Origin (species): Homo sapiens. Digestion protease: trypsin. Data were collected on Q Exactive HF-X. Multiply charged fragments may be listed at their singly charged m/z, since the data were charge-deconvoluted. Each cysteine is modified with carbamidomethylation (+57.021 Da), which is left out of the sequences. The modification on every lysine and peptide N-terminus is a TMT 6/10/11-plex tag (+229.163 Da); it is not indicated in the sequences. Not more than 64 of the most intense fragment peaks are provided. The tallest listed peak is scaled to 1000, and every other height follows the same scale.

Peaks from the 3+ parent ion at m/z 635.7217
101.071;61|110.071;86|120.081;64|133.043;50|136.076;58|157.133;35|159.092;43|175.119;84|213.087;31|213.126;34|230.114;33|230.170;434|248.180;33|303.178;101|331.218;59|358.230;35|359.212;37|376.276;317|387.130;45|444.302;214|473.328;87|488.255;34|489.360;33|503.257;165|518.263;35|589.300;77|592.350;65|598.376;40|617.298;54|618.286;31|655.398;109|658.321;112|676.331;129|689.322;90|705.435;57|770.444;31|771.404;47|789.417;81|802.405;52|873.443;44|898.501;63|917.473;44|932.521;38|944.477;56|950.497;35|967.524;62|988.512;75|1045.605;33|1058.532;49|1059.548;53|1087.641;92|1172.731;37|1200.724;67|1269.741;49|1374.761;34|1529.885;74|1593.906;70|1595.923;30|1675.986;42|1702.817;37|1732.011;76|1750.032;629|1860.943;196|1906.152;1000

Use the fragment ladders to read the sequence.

The 3+ precursor at m/z 635.7217 corresponds to a neutral mass of 1904.143 Da.

y series, read from the C-terminus, beginning at water plus a proton (19.018):
y1 376.276: +357.258 = K(+229.16)
y3 592.350: +216.074 = a gap, perhaps D + T, or E + S
y4 705.435: +113.085 = L/I
Remaining mass between the last y ion and MH+: 1199.72 = a gap, not read here

b ladder as read from the N-terminus, with a proton (1.007) as the base:
b1 359.212: +358.205 = E with the terminal +229.16
b2 488.255: +129.043 = E
b3 617.298: +129.043 = E
b5 1087.641: +470.343 = a gap, perhaps K(+229.16) + L/I
b6 1200.724: +113.083 = L/I
b? 1529.885: +329.161 = a gap, not read here
MH+ less water exceeds the last b ion by 357.25, corresponding to K(+229.16)

Putting the steps together: EEE<gap 470.343>LL<gap 216.074>K. This is not a full sequence. I and L are not distinguished.

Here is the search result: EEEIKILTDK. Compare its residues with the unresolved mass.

IK(tmt) accounts for the 470.343 gap (calc. 470.342).
TD accounts for the 216.074 gap (calc. 216.075).
The peptide's calculated mass is 1904.144 Da.

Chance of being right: 0.99
Fragment matches:
intact tag	230.17
a1	331.22
b1	359.21
y1	376.28
b2	488.26
a3	589.30
y3	592.35
b3	617.30
y4	705.44
b5	1087.64
a6	1172.73
b6	1200.72
b9	1529.89